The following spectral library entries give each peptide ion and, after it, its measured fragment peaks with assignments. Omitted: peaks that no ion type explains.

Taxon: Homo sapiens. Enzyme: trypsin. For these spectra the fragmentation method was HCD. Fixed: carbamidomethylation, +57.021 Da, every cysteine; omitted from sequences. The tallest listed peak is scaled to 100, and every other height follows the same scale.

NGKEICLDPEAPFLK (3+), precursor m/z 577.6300
102.06 12 imm E
120.08 47 imm F
129.10 100 y1-18
130.09 22 y1-17
133.04 34 imm C(cam)
147.11 28 y1
260.20 24 y2
263.14 18 b5-17^2+
283.14 14 b3-17
298.14 30 PEA internal
316.16 5 APF internal
358.21 18 PFL internal
389.15 19 CLD internal
401.23 26 y7^2+
412.19 11 b4-17
429.21 20 b4
504.32 72 y4
525.27 5 b5-17
542.29 18 b5
575.35 33 y5
702.32 12 b6
704.39 15 y6
801.45 42 y7
Probability correct: 99%

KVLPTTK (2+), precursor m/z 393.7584
129.10 99 y1-18
130.09 15 y1-17
147.11 19 y1
171.11 2 PT-28 internal
181.10 2 PT-18 internal
185.17 1 VL-28 internal
199.11 5 PT internal
200.18 1 a2
210.16 5 b2-18
211.14 25 b2-17
213.16 2 VL internal
228.17 5 b2
230.15 8 y2-18
248.16 25 y2
282.15 12 PTT-18 internal
300.16 5 PTT internal
313.26 3 a3
323.24 6 b3-18
324.23 9 b3-17
331.20 5 y3-18
341.25 9 b3
349.21 11 y3
384.75 5 parent-18^2+
385.24 60 parent-17^2+
413.24 4 LPTT internal
428.25 22 y4-18
446.26 100 y4
521.34 3 b5-18
539.36 1 b5
541.33 17 y5-18
559.35 95 y5
622.39 4 b6-18
640.40 8 b6
658.41 75 y6
Probability correct: 99%